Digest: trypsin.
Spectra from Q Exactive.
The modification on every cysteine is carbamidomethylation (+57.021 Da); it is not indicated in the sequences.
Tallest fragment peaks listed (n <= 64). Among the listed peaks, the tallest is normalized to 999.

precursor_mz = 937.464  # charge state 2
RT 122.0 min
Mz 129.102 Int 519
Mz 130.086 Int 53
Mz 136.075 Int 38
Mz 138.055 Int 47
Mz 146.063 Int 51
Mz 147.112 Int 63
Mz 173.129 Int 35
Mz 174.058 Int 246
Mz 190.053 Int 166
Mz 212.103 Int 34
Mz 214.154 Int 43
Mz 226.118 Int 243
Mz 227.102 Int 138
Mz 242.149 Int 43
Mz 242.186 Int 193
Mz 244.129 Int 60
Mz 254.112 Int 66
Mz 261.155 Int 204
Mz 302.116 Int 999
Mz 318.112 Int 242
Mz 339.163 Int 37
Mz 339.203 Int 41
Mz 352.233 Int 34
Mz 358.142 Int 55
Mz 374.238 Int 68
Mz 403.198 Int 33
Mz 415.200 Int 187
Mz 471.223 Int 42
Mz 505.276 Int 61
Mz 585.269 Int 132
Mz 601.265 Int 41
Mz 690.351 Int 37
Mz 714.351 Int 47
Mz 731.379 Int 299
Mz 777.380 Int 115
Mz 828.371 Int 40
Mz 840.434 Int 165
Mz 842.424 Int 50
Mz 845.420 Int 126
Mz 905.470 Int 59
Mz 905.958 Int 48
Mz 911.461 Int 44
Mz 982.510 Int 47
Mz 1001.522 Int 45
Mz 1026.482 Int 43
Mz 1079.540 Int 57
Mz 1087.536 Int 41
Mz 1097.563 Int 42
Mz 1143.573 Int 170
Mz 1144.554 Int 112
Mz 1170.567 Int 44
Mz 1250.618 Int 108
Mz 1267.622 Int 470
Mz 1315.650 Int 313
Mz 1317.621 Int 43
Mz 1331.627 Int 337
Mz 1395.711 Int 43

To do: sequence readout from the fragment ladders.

Charge 2+ and m/z 937.464 put the neutral mass of the precursor at 1872.913 Da.

y-ion ladder, read starting at the C-terminus, from H2O plus a proton (19.018):
y1 147.112: +128.094 = K
y2 261.155: +114.043 = N
y3 374.238: +113.083 = L/I
y4 505.276: +131.038 = M
y6 731.379: +226.103 = a gap that may be E + P (this step gives no order)
y7 845.420: +114.041 = N
y9 1087.536: +242.116 = a gap that may be E + L/I, or N + Q (this step gives no order)
y11 1331.627: +244.091 = a gap that may be M(+15.99) + P (this step gives no order)
Final y -> MH+: 542.29 = a stretch that the mass alone does not identify

b series (read from the N-terminus; start 1.007, a proton):
b1 174.058: +173.051 = M with the terminal +42.01
b2 302.116: +128.058 = Q
b3 415.200: +113.084 = L/I

b 415.200 plus y 1331.627 differs from the neutral mass plus two protons by 128.10 = K

So far the sequence reads [Acetyl]-MQLK(244.091 Da)(242.116 Da)N(226.103 Da)MLNK, with masses in place of the unread parts. Read L as L or I.

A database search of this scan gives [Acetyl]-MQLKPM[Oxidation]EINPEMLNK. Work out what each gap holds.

244.091 = PM[Oxidation] (calculated 244.088)
242.116 = EI (calculated 242.127)
226.103 = PE (calculated 226.095)
Peptide mass: 1872.915 Da (calculated).

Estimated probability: 0.99
Assignments: 129.10 -> y1-H2O | 130.09 -> y1-NH3 | 146.06 -> a1 | 147.11 -> y1 | 174.06 -> b1 | 212.10 -> internal NP | 214.15 -> internal QL-CO | 227.10 -> internal PE | 242.15 -> internal QL | 242.19 -> internal LK | 244.13 -> y2-NH3 | 261.16 -> y2 | 302.12 -> b2 | 358.14 -> internal PEM | 374.24 -> y3 | 415.20 -> b3 | 471.22 -> internal PEML | 505.28 -> y4 | 585.27 -> internal PEMLN | 601.27 -> internal PM[Oxidation]EIN | 714.35 -> y6-NH3 | 731.38 -> y6 | 842.42 -> y14-NH3(2+) | 845.42 -> y7 | 1087.54 -> y9 | 1331.63 -> y11